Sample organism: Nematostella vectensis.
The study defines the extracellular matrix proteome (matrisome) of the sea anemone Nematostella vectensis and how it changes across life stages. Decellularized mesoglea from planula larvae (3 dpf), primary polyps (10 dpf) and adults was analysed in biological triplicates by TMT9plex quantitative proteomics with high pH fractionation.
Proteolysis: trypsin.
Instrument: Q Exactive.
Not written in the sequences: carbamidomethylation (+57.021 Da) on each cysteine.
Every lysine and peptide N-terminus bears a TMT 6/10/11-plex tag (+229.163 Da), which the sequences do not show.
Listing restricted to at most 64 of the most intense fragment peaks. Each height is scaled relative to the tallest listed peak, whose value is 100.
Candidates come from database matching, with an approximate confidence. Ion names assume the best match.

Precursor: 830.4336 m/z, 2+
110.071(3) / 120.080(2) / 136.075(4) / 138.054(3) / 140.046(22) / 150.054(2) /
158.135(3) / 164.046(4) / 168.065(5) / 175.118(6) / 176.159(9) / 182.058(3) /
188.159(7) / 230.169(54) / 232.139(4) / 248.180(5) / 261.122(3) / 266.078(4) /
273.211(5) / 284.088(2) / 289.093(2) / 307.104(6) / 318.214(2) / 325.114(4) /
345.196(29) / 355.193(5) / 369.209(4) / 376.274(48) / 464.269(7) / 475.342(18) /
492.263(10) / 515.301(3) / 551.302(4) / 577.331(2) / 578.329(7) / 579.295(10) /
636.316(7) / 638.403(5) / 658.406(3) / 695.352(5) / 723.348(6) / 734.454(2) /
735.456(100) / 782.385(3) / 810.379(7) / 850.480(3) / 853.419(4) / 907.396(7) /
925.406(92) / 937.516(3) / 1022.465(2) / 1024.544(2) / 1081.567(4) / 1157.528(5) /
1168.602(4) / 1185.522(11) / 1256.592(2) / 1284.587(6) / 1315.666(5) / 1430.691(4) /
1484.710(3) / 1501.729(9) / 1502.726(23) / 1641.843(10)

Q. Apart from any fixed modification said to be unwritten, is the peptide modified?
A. Negative.

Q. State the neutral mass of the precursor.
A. Take the m/z, subtract 1.00728, multiply what remains by 2, and you get 1658.853 Da.

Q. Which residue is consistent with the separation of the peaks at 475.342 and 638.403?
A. Spacing 163.061 -> tyrosine (Y), residue mass 163.063.

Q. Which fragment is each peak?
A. 376.274 (y1 +K); 475.342 (y2 +V); 638.403 (y3 +Y); 735.456 (y4 +P); 850.480 (y5 +D); 937.516 (y6 +S); 1024.544 (y7 +S); 1081.567 (y8 +G); 1168.602 (y9 +S); 1315.666 (y10 +F); 345.196 (b1 +D); 492.263 (b2 +F); 579.295 (b3 +S); 636.316 (b4 +G); 723.348 (b5 +S); 810.379 (b6 +S); 925.406 (b7 +D); 1022.465 (b8 +P); 1185.522 (b9 +Y); 1284.587 (b10 +V); 907.396 (b7-H2O); 464.269 (a2); 551.302 (a3); 695.352 (a5); 782.385 (a6); 1157.528 (a9); 1256.592 (a10); 261.122 (int. PY); 120.080 (immonium F); 136.075 (immonium Y); 230.169 (whole tag)

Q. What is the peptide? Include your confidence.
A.
* DFSGSSDPYVK, 99%

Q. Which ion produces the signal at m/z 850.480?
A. The peak at m/z 850.480 belongs to y5, i.e. the last 5 residues (DPYVK), charge 1+.

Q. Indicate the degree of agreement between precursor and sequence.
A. The calculated value is m/z 830.4351, and the resulting error is -1.9 ppm.

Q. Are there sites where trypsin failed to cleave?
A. Missed sites: 0.

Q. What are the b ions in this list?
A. b1, b2, b3, b4, b5, b6, b7, b8, b9 and b10.